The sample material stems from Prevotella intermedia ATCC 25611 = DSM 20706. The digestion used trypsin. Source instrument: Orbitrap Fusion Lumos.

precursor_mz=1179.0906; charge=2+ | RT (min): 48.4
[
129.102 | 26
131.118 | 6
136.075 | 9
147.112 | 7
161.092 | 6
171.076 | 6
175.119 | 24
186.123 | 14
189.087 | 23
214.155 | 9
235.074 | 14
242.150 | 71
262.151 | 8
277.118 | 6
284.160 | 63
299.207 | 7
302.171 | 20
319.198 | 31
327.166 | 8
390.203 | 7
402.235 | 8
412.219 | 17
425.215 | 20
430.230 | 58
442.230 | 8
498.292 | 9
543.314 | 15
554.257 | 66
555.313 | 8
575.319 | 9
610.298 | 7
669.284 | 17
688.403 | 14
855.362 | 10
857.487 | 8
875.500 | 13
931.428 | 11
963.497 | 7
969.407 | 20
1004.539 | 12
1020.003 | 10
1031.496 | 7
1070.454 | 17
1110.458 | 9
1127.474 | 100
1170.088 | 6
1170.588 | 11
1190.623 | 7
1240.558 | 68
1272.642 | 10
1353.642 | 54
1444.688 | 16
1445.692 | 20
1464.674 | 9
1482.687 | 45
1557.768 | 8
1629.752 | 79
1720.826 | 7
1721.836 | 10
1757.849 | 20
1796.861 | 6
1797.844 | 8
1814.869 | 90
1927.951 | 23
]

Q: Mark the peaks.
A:
175.119  y1+
262.151  y2+
425.215  y3+
554.257  y4+
669.284  y5+
855.362  y6+
969.407  y7+
1070.454  y8+
1127.474  y9+
1240.558  y10+
1353.642  y11+
1482.687  y12+
1629.752  y13+
1757.849  y14+
1814.869  y15+
1927.951  y16+
189.087  b2+
302.171  b3+
430.230  b4+
543.314  b5+
875.500  b8+
1004.539  b9+
1110.458  y9-NH3+
1464.674  y12-H2O+
1796.861  y15-H2O+
1797.844  y15-NH3+
1020.003  y17-NH3++
171.076  b2-H2O+
284.160  b3-H2O+
412.219  b4-H2O+
857.487  b8-H2O+
161.092  a2+
402.235  a4+
1170.088  p-H2O++
1170.588  p-NH3++
186.123  int GK
214.155  int LQ-CO
242.150  int LQ
277.118  int FE
299.207  int IGK
390.203  int FEL
136.075  imm(Y)

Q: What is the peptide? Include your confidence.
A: STLQIGKFELLGTNWDEYSR
P(correct): 0.99

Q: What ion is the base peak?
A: At m/z 1127.474: y9+, corresponding to the last 9 residues (GTNWDEYSR), charge 1+.

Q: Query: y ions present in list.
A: y1, y2, y3, y4, y5, y6, y7, y8, y9, y10, y11, y12, y13, y14, y15 and y16.

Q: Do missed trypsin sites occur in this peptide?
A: 1, on the C-terminal side of K7.